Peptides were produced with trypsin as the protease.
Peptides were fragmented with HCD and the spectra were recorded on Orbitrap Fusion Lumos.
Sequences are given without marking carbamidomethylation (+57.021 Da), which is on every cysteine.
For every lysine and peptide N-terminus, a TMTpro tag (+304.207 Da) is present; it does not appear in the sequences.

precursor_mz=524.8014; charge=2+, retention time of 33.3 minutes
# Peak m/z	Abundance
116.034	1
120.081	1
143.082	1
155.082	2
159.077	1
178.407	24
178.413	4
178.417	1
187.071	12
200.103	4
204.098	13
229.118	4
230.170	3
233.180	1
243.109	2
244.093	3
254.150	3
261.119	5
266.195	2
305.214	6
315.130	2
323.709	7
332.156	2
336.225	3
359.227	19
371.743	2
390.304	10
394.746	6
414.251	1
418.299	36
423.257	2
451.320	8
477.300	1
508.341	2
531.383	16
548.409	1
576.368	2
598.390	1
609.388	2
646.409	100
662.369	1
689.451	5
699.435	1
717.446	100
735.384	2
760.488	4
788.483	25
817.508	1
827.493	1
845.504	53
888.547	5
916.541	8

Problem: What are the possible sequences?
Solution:
  ILDAAGAN, 0.99

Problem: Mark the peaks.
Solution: b3 646.409 | b4 717.446 | b6 845.504 | b1 418.299 | b5 788.483 | b2 531.383 | y2 204.098 | y2-NH3 187.071 | a1 390.304 | b7 916.541 | whole tag 305.214 | a4 689.451 | y3 261.119 | a7 888.547 | a5 760.488 | LD internal 229.118 | AAG internal 200.103 | y3-NH3 244.093 | y3-H2O 243.109 | y4 332.156 | y4-NH3 315.130 | b4-H2O 699.435 | b6-H2O 827.493 | AA internal 143.082 | a6 817.508 | y1-NH3 116.034